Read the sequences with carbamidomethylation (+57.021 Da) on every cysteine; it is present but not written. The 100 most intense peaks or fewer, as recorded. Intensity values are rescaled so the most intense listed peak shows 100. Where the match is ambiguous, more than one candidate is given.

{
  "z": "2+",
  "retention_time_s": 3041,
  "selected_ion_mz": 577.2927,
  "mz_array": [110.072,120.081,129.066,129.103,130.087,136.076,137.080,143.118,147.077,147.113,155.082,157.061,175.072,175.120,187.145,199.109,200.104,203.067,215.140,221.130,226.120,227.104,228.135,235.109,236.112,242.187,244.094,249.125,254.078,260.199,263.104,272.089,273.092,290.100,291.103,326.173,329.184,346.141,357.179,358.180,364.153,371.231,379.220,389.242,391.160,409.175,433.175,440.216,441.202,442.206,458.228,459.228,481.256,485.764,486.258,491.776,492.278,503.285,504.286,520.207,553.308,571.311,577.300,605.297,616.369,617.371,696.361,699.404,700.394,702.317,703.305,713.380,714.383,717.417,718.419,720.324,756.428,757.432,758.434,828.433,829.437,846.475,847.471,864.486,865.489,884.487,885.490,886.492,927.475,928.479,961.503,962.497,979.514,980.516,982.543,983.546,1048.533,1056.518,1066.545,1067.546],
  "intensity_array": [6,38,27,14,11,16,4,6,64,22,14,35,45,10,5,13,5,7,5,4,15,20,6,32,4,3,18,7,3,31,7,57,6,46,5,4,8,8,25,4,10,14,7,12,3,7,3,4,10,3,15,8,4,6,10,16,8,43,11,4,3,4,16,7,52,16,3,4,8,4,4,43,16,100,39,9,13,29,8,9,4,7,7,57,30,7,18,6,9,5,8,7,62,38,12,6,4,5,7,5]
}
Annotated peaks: 147.113 y1, 260.199 y2, 389.242 y3, 503.285 y4, 616.369 y5, 717.417 y6, 864.486 y7, 979.514 y8, 1066.545 y9, 175.072 b2, 290.100 b3, 129.103 y1-H2O, 130.087 y1-NH3, 242.187 y2-H2O, 371.231 y3-H2O, 486.258 y4-NH3, 699.404 y6-H2O, 700.394 y6-NH3, 846.475 y7-H2O, 961.503 y8-H2O, 481.256 y8-H2O(2+), 1048.533 y9-H2O, 157.061 b2-H2O, 272.089 b3-H2O, 520.207 b5-H2O, 147.077 a2, 187.145 int(TL-CO), 203.067 int(SD), 215.140 int(TL), 221.130 int(FT-CO), 228.135 int(LN), 235.109 int(DF-CO), 244.094 int(NE), 249.125 int(FT), 263.104 int(DF), 329.184 int(TLN), 346.141 int(DFT-H2O), 357.179 int(LNE), 364.153 int(DFT), 458.228 int(TLNE), 120.081 imm F, 236.112 int(DF-CO) iso1, 273.092 b3-H2O iso1, 291.103 b3 iso1, 358.180 int(LNE) iso1, 459.228 int(TLNE) iso1, 504.286 y4 iso1, 617.371 y5 iso1, 718.419 y6 iso1, 865.489 y7 iso1, 962.497 y8-H2O iso1, 980.516 y8 iso1, 1067.546 y9 iso1
Peptide: SSDFTLNELK
Confidence: 0.99
PTMs: none
Precursor error: +4.0 ppm
Explained intensity: 70%
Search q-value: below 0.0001
Organism: Zalophus californianus
Measured neutral mass: 1152.571 Da
Residues whose order the peaks leave open: none

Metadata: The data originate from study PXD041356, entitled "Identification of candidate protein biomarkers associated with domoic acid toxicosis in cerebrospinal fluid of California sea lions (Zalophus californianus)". Derived from Zalophus californianus. Proteins were digested with trypsin. MS instrument: Orbitrap Fusion Lumos.